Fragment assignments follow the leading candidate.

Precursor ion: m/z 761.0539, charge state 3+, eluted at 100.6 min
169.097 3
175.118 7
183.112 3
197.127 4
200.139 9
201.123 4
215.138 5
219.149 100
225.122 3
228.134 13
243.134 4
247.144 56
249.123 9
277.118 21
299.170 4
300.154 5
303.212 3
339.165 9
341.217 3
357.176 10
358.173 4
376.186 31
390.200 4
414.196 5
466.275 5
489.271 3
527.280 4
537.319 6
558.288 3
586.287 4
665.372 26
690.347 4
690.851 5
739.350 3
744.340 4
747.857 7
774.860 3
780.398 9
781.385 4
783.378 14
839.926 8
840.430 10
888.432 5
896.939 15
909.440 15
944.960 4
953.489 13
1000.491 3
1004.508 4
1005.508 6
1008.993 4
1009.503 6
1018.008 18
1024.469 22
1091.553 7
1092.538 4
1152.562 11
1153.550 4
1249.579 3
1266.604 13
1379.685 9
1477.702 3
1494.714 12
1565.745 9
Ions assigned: 219.149 is a(2); 247.144 is b(2); 376.186 is b(3); 665.372 is y(5); 1024.469 is y(8); 277.118 is FE internal; 1018.008 is y(17)^2; 896.939 is y(15)^2; 909.440 is y(7); 783.378 is y(13)^2; 953.489 is y(16)^2; 1266.604 is y(10); 228.134 is LN internal; 1494.714 is y(12); 1152.562 is y(9); 357.176 is ELN internal; 840.430 is y(14)^2 iso1; 1565.745 is y(13); 1379.685 is y(11); 339.165 is ELN-H2O internal; 780.398 is y(6); 200.139 is LN-CO internal; 249.123 is FE-CO internal; 839.926 is y(14)^2; 747.857 is y(12)^2; 1091.553 is y(18)^2; 1009.503 is y(17)-NH3^2; 537.319 is y(4); 414.196 is NLAD internal; 215.138 is EL-CO internal; 466.275 is y(3); 888.432 is y(15)-NH3^2; 300.154 is LAD internal; 690.851 is y(11)^2 iso1; 390.200 is FEL internal; 1008.993 is y(17)-H2O^2; 690.347 is y(11)^2; 944.960 is y(16)-NH3^2; 586.287 is b(5)-NH3; 299.170 is NLA internal; 358.173 is b(3)-H2O; 243.134 is EL internal; 303.212 is y(2); 225.122 is EL-H2O internal; 1249.579 is y(10)-NH3; 341.217 is LNL internal; 489.271 is b(4); 739.350 is y(12)-NH3^2; 1477.702 is y(12)-NH3; 774.860 is y(13)-NH3^2
Candidates:
1) VFELNLADLNKDEDQAYRK (very strong)
Modified residues: none; Formula: C100H157N27O34; Calculated mass: 2280.1386 Da; Error: +0.5 ppm; Explained intensity: 91%; Backbone bonds with an ion: 17 of 18; Measured neutral mass: 2280.140 Da; Stretches of unproven order: R18-K19

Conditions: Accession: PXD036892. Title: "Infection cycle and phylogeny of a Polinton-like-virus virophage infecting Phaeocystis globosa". Experimental condition: method: Q Exactive HF. The proteins had been digested by trypsin. MS/MS fragmentation: HCD.